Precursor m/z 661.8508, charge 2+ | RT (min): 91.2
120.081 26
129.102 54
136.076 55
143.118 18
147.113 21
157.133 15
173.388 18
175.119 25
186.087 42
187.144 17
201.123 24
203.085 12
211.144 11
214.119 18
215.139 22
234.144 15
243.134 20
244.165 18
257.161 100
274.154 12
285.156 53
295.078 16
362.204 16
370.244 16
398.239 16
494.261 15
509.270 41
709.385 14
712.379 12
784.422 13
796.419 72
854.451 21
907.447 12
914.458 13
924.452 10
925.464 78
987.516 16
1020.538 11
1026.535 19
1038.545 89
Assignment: AGGVLESTVFQSK (very high, 99%)
Mods: none; Chemical formula: C58H95N15O20; Monoisotopic mass: 1321.6878 Da; Mass error: -0.6 ppm; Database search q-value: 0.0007; Neutral mass: 1321.687 Da; Residues the ladder does not order: A1-G3, T8-V9
Identified fragments: y1 at 147.113; y2 at 234.144; y3 at 362.204; y4 at 509.270; y6 at 709.385; y7 at 796.419; y8 at 925.464; y9 at 1038.545; b3 at 186.087; b4 at 285.156; b5 at 398.239; y1-H2O at 129.102; y8-H2O at 907.447; y9-H2O at 1020.538; a4 at 257.161; a5 at 370.244; internal TV at 201.123; internal GGV at 214.119; internal LE-CO at 215.139; internal LE at 243.134; Imm-F at 120.081

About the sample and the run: Fecal microbes isolated by differential centrifugation; triflic acid protein extraction, reduction, alkylation, trypsin digestion (or FP-probe streptavidin enrichment); C18 desalting; 4 h nano C18 gradient; Orbitrap Fusion DDA, MS1 120K, MS2 30K. Sample details: organism: human gut microbiota; material: fecal microbes (stool). Enzyme used for proteolysis: trypsin. Recorded with HCD fragmentation (instrument: Orbitrap Fusion).